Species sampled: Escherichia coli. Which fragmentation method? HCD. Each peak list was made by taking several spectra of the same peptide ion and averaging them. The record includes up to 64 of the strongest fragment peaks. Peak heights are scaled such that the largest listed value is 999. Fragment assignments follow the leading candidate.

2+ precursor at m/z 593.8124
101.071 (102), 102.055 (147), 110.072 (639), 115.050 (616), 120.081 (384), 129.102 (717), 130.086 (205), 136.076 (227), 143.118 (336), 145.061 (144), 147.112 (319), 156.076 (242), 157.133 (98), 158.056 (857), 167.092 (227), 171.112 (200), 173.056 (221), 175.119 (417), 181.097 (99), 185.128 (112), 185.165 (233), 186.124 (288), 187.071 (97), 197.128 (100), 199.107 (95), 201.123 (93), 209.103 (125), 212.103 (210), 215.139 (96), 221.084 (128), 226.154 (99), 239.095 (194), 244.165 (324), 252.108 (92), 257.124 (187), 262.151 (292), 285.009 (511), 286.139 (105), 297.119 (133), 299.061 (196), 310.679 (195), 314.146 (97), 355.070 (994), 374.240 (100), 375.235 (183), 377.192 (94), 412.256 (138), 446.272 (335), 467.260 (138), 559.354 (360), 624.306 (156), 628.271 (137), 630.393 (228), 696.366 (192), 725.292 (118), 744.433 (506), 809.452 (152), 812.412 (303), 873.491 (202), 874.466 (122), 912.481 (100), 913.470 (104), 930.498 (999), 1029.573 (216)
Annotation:
102.055	E immonium
158.056	b1
175.119	y1
257.124	b2
262.151	y2
286.139	internal VGE
297.119	b3-NH3
314.146	b3
375.235	y3
446.272	y4
559.354	y5
628.271	b6
630.393	y6
744.433	y7
912.481	y9-H2O
913.470	y9-NH3
930.498	y9
1029.573	y10
Likeliest peptide: (carb)-NVGENALAISR (99%)
Theoretical neutral mass: 1185.6102 Da; Backbone bonds with an ion: 10 of 10; Organism: Escherichia coli; Order taken from the database: none